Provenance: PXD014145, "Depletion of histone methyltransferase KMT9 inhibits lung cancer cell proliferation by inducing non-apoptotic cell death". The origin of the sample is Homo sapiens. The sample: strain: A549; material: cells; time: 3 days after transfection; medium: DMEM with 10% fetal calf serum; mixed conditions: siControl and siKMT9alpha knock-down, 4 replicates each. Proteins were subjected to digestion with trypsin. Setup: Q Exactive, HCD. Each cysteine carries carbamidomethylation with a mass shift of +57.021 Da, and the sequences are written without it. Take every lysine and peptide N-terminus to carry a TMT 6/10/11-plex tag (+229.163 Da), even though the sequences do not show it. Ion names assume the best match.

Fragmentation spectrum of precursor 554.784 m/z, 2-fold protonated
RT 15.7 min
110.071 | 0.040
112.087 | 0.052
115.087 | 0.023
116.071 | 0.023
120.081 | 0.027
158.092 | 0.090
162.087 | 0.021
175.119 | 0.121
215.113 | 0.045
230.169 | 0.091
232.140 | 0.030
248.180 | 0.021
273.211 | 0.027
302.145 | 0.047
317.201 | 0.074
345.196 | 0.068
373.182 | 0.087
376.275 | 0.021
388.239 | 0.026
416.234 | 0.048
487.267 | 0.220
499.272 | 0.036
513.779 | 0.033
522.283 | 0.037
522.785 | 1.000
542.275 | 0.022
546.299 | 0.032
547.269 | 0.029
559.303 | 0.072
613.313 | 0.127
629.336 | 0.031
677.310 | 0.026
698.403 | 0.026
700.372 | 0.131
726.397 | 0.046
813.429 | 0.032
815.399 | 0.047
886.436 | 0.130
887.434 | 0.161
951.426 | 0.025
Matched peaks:
112.087  imm(R-NH3)
158.092  y1-NH3
175.119  y1
215.113  y2-NH3
230.169  cleaved tag
232.140  y2
302.145  y3-NH3
317.201  a1
345.196  b1
388.239  a2
416.234  b2
499.272  b3-CH4SO
522.785  p-CH4SO²⁺
546.299  y5
613.313  b4-CH4SO
629.336  y6-CH4SO
677.310  b4
700.372  y7-CH4SO
726.397  b5-CH4SO
813.429  b6-CH4SO
ID: DAM(ox)NLSGR
Confidence in the match: firm
Mods: oxidation on M3
Formula: C41[13C]4H78N13[15N]O16S
Calculated mass: 1107.5545 Da
Explained intensity: 66%
Bonds covered: 6 of 7
Protein: Serine/threonine-protein kinase WNK1 (WNK1, Q9H4A3)
Location: 2260-2267
Stretches of unproven order: L5-S6